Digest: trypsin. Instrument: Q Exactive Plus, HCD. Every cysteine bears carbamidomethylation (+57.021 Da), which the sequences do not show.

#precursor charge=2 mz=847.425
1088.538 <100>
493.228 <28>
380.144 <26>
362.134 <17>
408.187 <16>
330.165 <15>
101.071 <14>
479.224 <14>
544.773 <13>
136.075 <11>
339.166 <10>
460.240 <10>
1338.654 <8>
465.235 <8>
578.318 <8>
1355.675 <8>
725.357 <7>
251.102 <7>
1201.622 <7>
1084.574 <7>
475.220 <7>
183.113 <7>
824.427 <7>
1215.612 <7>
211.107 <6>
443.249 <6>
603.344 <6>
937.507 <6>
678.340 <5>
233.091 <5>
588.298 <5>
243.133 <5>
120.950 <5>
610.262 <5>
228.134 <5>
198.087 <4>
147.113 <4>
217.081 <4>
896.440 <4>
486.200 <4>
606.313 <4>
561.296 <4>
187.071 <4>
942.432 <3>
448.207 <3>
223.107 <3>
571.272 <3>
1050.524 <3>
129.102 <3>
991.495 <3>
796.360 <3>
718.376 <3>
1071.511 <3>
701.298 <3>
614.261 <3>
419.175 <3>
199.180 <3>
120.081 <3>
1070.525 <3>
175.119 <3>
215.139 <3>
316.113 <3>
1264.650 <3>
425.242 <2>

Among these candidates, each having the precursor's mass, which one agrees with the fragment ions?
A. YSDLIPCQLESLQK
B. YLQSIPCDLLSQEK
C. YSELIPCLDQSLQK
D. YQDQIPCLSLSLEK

Answer: C

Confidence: 99%
Identified fragments: immonium Q (101.07), y1-H2O (129.10), immonium Y (136.08), y1 (147.11), int. EL-CO (215.14), int. SE (217.08), a2 (223.11), b2-H2O (233.09), int. EL (243.13), b2 (251.10), int. SEL (330.17), b3-H2O (362.13), b3 (380.14), int. SELI (443.25), a4 (465.24), b4-H2O (475.22), int. PCLD (486.20), b4 (493.23), y9^2 (544.77), a5 (578.32), b5-H2O (588.30), y5 (603.34), b5 (606.31), int. PCLDQ (614.26), y6 (718.38), y8 (991.50), y9-H2O (1070.53), y9-NH3 (1071.51), y9 (1088.54), y10 (1201.62)